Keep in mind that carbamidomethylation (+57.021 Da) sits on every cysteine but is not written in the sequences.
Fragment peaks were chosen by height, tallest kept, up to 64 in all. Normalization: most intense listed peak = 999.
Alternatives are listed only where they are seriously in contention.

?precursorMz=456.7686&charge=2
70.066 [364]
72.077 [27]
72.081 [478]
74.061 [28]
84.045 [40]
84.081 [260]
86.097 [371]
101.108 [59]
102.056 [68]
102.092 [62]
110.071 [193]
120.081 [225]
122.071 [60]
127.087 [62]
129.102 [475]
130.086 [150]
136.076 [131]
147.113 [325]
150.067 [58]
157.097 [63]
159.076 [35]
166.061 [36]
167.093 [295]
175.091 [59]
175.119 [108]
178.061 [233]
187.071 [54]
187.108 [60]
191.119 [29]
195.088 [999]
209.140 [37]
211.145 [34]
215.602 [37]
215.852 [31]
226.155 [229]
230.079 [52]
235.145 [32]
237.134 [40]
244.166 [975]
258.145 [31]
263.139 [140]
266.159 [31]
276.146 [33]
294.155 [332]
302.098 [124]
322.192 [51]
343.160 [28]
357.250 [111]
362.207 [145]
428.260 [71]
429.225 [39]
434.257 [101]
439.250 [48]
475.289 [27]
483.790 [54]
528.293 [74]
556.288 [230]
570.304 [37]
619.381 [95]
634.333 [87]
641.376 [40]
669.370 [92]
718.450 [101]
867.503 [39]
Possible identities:
1) GHVYVLPK (confidence 99%)
Modifications: none | Molecular formula: C44H69N11O10 | Calculated monoisotopic mass: 911.5229 Da | Precursor error: -0.3 ppm | Cleavages seen: 6 of 7 | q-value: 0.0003 | Taxon: Ectocarpus siliculosus | Order not fixed by the main ion series: Y4-V5
Fragment assignments:
y1	147.113
y2	244.166
y3	357.250
y5	619.381
y6	718.450
y7^2+	428.260
b2	195.088
b3	294.155
b5	556.288
b6	669.370
y1-H2O	129.102
y1-NH3	130.086
y2-H2O	226.155
b3-H2O	276.146
a2	167.093
a3	266.159
a5	528.293
a6	641.376
int(HV-CO)	209.140
int(LP)	211.145
int(VY-CO)	235.145
int(HV)	237.134
int(VY)	263.139
int(VYV)	362.207
int(VYVL)	475.289
imm(P)	70.066
imm(V)	72.081
imm(K-NH3)	84.081
imm(L/I)	86.097
imm(K)	101.108
imm(H)	110.071
imm(Y)	136.076

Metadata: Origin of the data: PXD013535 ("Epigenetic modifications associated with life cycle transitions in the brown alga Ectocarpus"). Taxon: Ectocarpus siliculosus. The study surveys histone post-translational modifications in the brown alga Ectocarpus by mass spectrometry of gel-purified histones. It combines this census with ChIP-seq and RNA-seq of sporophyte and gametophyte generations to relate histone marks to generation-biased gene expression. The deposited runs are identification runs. The sample: strain: Ec32; material: histones from isolated nuclei; extract: acid-extracted histones, SDS-PAGE gel band, protease digest. The peptides result from digestion with trypsin. Instrument and fragmentation method: Q Exactive HF-X, HCD.